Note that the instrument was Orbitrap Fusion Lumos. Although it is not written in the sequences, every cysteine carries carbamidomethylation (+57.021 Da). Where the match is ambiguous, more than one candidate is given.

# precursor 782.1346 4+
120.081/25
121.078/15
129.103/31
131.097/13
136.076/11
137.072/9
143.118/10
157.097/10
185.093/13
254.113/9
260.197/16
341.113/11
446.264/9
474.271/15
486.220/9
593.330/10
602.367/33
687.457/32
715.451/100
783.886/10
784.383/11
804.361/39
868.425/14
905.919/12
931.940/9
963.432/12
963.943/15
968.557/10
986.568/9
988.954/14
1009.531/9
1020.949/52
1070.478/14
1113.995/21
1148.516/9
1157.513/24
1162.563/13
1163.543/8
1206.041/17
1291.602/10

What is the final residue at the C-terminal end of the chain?
It is lysine (K).

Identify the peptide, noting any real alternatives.
KIFVGGIPSSVDDDEFKEFFM[Oxidation]QFGELK, almost certain

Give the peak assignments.
immonium F = 120.08 | y1-H2O+ = 129.10 | int VG = 157.10 | int PS = 185.09 | y2+ = 260.20 | y4+ = 446.26 | int PSSVD = 486.22 | y5+ = 593.33 | b6+ = 602.37 | a7+ = 687.46 | b7+ = 715.45 | y12++ = 783.89 | y12++ isotope = 784.38 | y20+++ = 804.36 | y7+ = 868.43 | y14++ = 905.92 | y15++ = 963.43 | y15++ isotope = 963.94 | b10-H2O+ = 968.56 | b10+ = 986.57 | y16-CH4SO++ = 988.95 | y16++ = 1020.95 | y17++ = 1070.48 | y18++ = 1114.00 | y19-H2O++ = 1148.52 | y19++ = 1157.51 | y9+ = 1162.56 | y20++ = 1206.04 | y10+ = 1291.60